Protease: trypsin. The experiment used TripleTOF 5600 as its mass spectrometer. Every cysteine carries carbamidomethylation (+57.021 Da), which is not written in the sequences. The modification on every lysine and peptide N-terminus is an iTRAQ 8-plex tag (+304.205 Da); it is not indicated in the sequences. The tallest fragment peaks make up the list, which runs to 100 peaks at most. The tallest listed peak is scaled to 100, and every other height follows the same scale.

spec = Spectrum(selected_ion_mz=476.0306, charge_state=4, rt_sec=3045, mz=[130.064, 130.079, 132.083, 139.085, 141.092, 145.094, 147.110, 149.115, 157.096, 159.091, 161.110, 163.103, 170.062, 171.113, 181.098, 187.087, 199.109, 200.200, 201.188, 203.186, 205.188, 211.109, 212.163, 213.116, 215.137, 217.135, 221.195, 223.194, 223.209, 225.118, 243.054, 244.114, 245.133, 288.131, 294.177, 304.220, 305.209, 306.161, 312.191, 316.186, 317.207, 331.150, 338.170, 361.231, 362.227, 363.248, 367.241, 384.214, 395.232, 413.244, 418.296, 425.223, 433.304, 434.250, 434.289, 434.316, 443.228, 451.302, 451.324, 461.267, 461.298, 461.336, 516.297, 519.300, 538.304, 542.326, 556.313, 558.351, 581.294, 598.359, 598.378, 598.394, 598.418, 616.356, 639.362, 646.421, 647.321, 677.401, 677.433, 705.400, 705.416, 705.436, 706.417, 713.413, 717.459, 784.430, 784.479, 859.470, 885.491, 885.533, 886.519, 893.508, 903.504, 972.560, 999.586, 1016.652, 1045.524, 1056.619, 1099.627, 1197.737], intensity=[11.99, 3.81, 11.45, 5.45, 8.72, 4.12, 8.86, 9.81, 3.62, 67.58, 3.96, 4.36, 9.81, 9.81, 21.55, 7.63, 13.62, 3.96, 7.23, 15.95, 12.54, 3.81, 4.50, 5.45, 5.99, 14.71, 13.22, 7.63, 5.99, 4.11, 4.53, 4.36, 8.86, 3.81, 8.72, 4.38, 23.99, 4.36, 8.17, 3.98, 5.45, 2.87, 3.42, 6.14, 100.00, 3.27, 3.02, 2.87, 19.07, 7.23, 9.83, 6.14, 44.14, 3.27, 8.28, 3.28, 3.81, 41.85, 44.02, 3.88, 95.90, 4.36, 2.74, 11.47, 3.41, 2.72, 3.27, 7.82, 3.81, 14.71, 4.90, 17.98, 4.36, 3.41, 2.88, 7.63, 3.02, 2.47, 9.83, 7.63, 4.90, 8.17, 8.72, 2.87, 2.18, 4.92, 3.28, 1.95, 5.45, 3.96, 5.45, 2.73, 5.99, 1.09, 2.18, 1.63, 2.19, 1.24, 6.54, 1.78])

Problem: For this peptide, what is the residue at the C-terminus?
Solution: Lysine (K)

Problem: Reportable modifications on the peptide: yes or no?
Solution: The answer is no.

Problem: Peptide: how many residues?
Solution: A total of 11 residues.

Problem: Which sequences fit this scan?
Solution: GVPFPTLTWFK
How sure: 0.99

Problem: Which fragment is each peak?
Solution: 159.091 immonium W, 215.137 internal-TL, 288.131 internal-TW, 294.177 internal-PTL-H2O, 305.209 cleaved tag, 312.191 internal-PTL, 316.186 internal-TLT, 362.227 b1, 384.214 y3-NH3 2+, 433.304 a2, 434.250 y4-H2O 2+, 434.289 y1-NH3, 443.228 internal-PFPT, 451.324 y1, 461.298 b2, 558.351 b3, 598.394 y2, 705.416 b4, 784.479 y3, 885.491 y4, 903.504 b6, 1099.627 y6

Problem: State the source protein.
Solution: Titin (TTN, A0ABI8A553), residues 18285 to 18295.

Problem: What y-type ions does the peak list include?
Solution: y1, y2, y3, y4 and y6.

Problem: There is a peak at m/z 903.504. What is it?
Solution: At m/z 903.504: b6, corresponding to the first 6 residues (GVPFPT), charge 1+.

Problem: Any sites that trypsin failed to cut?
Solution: Count: 0.